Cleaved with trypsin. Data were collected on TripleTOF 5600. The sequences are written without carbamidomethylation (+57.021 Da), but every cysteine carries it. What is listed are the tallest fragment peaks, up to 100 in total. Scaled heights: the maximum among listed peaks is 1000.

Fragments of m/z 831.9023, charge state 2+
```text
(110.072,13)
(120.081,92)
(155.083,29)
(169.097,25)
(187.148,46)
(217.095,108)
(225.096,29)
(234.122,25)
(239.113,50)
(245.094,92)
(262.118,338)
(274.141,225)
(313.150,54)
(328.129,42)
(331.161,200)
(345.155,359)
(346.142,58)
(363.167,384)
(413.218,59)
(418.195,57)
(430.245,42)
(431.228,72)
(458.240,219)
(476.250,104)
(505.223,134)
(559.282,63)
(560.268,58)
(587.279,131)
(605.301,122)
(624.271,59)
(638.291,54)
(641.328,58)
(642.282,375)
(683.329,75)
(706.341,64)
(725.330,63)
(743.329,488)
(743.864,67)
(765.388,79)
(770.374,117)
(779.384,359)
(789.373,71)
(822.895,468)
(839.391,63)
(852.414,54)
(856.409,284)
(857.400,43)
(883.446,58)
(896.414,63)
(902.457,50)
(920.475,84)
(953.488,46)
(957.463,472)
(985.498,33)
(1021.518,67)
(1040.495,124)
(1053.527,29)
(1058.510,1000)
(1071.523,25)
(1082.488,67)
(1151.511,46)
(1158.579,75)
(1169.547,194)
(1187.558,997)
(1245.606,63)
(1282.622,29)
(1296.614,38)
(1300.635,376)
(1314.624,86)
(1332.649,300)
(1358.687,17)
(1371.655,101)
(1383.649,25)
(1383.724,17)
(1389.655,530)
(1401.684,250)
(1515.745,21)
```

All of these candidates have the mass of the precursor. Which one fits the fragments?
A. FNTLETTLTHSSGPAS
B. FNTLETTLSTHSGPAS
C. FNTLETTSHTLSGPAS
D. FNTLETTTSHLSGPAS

Which one? A, FNTLETTLTHSSGPAS.

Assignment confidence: 0.99
What each peak is: 274.141 [y3] | 331.161 [y4] | 418.195 [y5] | 505.223 [y6] | 642.282 [y7] | 743.329 [y8] | 856.409 [y9] | 957.463 [y10] | 1058.510 [y11] | 1187.558 [y12] | 1300.635 [y13] | 1401.684 [y14] | 1515.745 [y15] | 262.118 [b2] | 363.167 [b3] | 476.250 [b4] | 605.301 [b5] | 706.341 [b6] | 920.475 [b8] | 1021.518 [b9] | 1158.579 [b10] | 1245.606 [b11] | 1332.649 [b12] | 1389.655 [b13] | 743.864 [b14^2] | 779.384 [b15^2] | 313.150 [y4-H2O] | 624.271 [y7-H2O] | 725.330 [y8-H2O] | 1040.495 [y11-H2O] | 1169.547 [y12-H2O] | 1282.622 [y13-H2O] | 245.094 [b2-NH3] | 345.155 [b3-H2O] | 346.142 [b3-NH3] | 458.240 [b4-H2O] | 587.279 [b5-H2O] | 789.373 [b7-H2O] | 902.457 [b8-H2O] | 1314.624 [b12-H2O] | 1371.655 [b13-H2O] | 770.374 [b15-H2O^2] | 234.122 [a2] | 822.895 [precursor-H2O^2] | 155.083 [int. GP] | 169.097 [int. PA] | 225.096 [int. HS] | 239.113 [int. TH] | 110.072 [H immonium] | 120.081 [F immonium]